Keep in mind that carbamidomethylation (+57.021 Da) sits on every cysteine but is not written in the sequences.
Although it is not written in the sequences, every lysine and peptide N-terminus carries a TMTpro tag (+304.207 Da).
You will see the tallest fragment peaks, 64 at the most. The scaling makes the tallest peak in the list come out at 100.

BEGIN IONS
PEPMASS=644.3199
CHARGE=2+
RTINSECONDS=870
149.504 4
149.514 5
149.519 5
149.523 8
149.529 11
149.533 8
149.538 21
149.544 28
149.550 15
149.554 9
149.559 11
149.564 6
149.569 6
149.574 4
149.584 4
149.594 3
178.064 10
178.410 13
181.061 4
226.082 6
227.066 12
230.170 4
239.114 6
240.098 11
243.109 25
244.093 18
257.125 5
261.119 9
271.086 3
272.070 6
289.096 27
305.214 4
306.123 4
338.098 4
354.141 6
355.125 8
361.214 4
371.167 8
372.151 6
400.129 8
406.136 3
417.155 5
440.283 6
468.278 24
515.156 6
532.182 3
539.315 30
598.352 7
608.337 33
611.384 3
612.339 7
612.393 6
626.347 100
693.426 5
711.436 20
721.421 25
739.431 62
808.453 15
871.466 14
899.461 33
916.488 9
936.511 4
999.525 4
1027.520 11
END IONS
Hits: {"YASICQQN": "99%"}
Modified residues: only the fixed ones; Chemical formula: C48[13C]7H87N13[15N]2O18S; Intensity explained: 60%; Neutral mass: 1286.625 Da; Residues whose order the peaks leave open: Q7-N8
Marked peaks: 243.11 is y2-H2O, 244.09 is y2-NH3, 257.13 is int(QQ), 261.12 is y2, 289.10 is int(CQ), 305.21 is intact tag, 371.17 is y3-H2O, 372.15 is y3-NH3, 417.16 is int(CQQ), 440.28 is a1, 468.28 is b1, 532.18 is y4-NH3, 539.32 is b2, 598.35 is a3, 608.34 is b3-H2O, 626.35 is b3, 711.44 is a4, 721.42 is b4-H2O, 739.43 is b4, 871.47 is a5, 899.46 is b5, 999.53 is a6, 1027.52 is b6

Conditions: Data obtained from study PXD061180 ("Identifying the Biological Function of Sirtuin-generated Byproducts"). Biological source: Homo sapiens. Recorded for this sample: strain: HCT116; material: cell lysate; extract: soluble fraction after 48-58 °C heat gradient; multiplexed treatments: water control, O-acetyl-ADP-ribose, ADP-ribose, nicotinamide, NAD, AMP (1 mM each). Protease: trypsin. Instrument = Orbitrap Fusion Lumos; fragmentation = HCD.